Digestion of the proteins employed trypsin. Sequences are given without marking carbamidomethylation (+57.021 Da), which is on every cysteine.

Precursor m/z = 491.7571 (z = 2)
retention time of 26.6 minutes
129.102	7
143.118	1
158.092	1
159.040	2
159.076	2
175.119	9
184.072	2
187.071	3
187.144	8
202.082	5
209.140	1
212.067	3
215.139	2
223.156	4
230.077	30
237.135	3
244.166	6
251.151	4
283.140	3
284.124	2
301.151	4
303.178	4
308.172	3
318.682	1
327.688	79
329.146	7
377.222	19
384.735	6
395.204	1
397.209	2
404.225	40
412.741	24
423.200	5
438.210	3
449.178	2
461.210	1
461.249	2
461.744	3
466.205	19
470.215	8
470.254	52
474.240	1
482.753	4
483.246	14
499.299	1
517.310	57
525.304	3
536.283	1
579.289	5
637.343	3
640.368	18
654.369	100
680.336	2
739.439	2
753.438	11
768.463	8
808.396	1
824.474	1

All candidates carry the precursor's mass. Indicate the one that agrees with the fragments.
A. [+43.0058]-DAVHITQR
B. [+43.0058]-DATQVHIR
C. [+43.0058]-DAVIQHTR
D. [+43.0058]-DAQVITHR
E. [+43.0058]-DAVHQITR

A, that is, [+43.0058]-DAVHITQR.

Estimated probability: 0.85
Interpreted peaks:
| m/z | ion |
|---|---|
| 158.092 | y1-NH3 |
| 159.040 | b1 |
| 175.119 | y1 |
| 187.144 | int(IT-CO) |
| 202.082 | a2 |
| 209.140 | int(VH-CO) |
| 212.067 | b2-H2O |
| 215.139 | int(IT) |
| 223.156 | int(HI-CO) |
| 230.077 | b2 |
| 237.135 | int(VH) |
| 251.151 | int(HI) |
| 301.151 | a3 |
| 303.178 | y2 |
| 308.172 | int(AVH) |
| 318.682 | y5-H2O 2+ |
| 327.688 | y5 2+ |
| 329.146 | b3 |
| 377.222 | y6 2+ |
| 404.225 | y3 |
| 412.741 | y7 2+ |
| 438.210 | a4 |
| 466.205 | b4 |
| 482.753 | p-H2O 2+ |
| 483.246 | p-NH3 2+ |
| 499.299 | y4-H2O |
| 517.310 | y4 |
| 579.289 | b5 |
| 637.343 | y5-NH3 |
| 654.369 | y5 |
| 680.336 | b6 |
| 753.438 | y6 |
| 808.396 | b7 |
| 824.474 | y7 |